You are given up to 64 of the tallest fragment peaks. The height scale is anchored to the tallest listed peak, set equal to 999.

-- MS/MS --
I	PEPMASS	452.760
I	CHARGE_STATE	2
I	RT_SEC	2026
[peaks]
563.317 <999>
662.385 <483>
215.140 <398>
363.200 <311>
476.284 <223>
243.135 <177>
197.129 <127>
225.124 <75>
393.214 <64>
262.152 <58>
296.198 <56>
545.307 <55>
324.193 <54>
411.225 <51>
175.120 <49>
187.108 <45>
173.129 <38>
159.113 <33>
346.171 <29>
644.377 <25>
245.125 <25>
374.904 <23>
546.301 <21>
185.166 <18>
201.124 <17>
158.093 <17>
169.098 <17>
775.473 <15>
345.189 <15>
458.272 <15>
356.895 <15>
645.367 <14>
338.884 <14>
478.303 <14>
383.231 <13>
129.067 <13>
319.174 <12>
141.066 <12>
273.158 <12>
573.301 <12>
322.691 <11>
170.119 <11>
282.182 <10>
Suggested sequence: ELVSLTSR, 99%
Mods: none | Formula: C38H69N11O14 | Theoretical neutral mass: 903.5025 Da | Organism: Homo sapiens
Peaks accounted for: 563.32 y(5), 662.39 y(6), 215.14 a(2), 363.20 y(3), 476.28 y(4), 243.14 b(2), 225.12 b(2)-H2O, 262.15 y(2), 545.31 y(5)-H2O, 324.19 b(3)-H2O, 411.23 b(4)-H2O, 175.12 y(1), 187.11 int VS, 173.13 int SL-CO, 159.11 int VS-CO, 346.17 y(3)-NH3, 644.38 y(6)-H2O, 245.13 y(2)-NH3, 201.12 int SL, 158.09 y(1)-NH3, 169.10 int VS-H2O, 775.47 y(7), 345.19 y(3)-H2O, 458.27 y(4)-H2O, 273.16 y(5)-H2O++, 322.69 y(6)-H2O++

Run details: The sample was taken from Homo sapiens. The enzyme used for digestion was trypsin. Tandem mass spectra were obtained by HCD.